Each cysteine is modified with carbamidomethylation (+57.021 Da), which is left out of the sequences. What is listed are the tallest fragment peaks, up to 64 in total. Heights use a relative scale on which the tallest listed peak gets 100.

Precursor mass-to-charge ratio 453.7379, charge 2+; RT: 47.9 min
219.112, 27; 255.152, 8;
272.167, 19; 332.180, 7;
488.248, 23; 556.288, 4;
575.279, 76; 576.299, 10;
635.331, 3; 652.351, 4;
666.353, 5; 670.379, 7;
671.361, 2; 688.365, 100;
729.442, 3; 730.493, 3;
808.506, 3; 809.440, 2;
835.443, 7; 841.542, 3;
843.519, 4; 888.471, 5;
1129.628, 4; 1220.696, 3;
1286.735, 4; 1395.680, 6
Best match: AFLSSEPR, probability 0.99
Modified residues: none | Chemical formula: C40H63N11O13 | From protein: Dehydrogenase/reductase (SDR family) member 13 L homeolog (dhrs13.L, Q640J1)
Fragment matches: 688.37 [y6], 575.28 [y5], 219.11 [b2], 488.25 [y4], 272.17 [y2], 835.44 [y7]

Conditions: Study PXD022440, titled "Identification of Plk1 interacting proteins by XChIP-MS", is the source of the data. The sample material stems from Xenopus laevis. Recorded for this sample: material: chromatin immunoprecipitate from sperm nuclei replicated in egg extract; extract: formaldehyde cross-linked chromatin immunoprecipitation, in-gel tryptic digest. For digestion, trypsin was used. These spectra were measured on TripleTOF 4600.